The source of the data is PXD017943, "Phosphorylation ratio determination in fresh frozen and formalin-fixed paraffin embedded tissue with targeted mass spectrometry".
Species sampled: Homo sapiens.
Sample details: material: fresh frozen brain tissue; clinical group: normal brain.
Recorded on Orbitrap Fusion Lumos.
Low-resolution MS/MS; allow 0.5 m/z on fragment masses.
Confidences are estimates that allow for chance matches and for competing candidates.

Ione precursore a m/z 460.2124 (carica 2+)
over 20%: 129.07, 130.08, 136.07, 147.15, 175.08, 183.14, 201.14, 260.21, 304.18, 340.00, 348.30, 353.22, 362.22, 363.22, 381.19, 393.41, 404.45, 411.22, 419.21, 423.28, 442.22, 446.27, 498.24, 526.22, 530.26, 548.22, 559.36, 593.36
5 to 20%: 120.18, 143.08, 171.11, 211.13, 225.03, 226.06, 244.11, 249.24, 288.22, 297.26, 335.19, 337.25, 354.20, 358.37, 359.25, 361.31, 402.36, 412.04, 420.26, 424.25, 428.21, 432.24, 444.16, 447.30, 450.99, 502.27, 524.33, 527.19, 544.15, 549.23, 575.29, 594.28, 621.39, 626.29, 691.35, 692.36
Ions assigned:
147.15  y1 +K
260.21  y2 +L
361.31  y3 +T
524.33  y4 +Y
691.35  y5 +S[+79.9663]
559.36  b4
129.07  y1-H2O
593.36  y5-H3PO4
211.13  b2-H2O
201.14  a2
411.22  p-H3PO4(2+)
136.07  Y immonium
594.28  y5-H3PO4 iso1
Rank 1: DLS[+79.9663]YTLK
ID confidence: low
Could also be: EVS[+79.9663]TYIK, very low
The fragments do not clearly separate these candidates.